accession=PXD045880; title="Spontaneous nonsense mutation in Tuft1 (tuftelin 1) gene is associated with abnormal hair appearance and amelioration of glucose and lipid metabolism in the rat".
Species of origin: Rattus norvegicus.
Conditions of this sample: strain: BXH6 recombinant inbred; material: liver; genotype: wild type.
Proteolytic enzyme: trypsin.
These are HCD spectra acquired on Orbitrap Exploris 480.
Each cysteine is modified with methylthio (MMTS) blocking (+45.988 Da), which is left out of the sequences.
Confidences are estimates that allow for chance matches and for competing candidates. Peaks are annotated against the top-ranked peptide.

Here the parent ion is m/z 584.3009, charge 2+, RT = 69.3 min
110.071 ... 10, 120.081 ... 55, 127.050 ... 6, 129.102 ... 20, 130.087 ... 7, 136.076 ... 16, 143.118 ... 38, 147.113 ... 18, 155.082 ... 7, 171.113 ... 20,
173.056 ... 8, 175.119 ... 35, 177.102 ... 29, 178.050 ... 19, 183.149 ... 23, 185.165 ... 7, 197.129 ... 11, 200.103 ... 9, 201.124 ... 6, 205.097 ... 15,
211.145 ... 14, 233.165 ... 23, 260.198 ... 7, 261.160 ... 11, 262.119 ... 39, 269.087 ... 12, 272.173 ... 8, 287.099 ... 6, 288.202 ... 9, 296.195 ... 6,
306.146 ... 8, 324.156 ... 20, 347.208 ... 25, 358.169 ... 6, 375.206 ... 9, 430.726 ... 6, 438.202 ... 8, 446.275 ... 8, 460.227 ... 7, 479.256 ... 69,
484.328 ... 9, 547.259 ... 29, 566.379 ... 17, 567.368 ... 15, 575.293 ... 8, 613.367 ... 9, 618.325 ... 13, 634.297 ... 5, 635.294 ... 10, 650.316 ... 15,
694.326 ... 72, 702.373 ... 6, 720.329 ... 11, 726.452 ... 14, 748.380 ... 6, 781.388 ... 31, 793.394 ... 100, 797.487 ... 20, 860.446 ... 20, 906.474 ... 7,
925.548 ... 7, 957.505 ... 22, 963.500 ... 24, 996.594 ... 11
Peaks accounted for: {"175.119": "y1 +R", "460.227": "y4 +NGN", "547.259": "y5 +S", "694.326": "y6 +F", "793.394": "y7 +V", "906.474": "y8 +I", "963.500": "y9 +G", "205.097": "b2 +GF", "262.119": "b3 +G", "375.206": "b4 +I", "177.102": "a2", "347.208": "a4", "575.293": "parent-H2O^2+", "120.081": "imm. F"}
Candidate: GFGIVFSNGNR
Confidence: 0.99
Chemical formula: C52H78N16O15 | Monoisotopic mass: 1166.5833 Da | Precursor mass error: +3.4 ppm | Bonds covered: 7 of 10 | Precursor neutral mass: 1166.587 Da | Residues whose order the peaks leave open: G1-F2, N8-N10
Looks chimeric with: AVAQALEVIPR/2 at m/z 583.85, with b2 171.113, y2 272.173, y4 484.328, y5 613.367, y6 726.452, y7 797.487, y8 925.548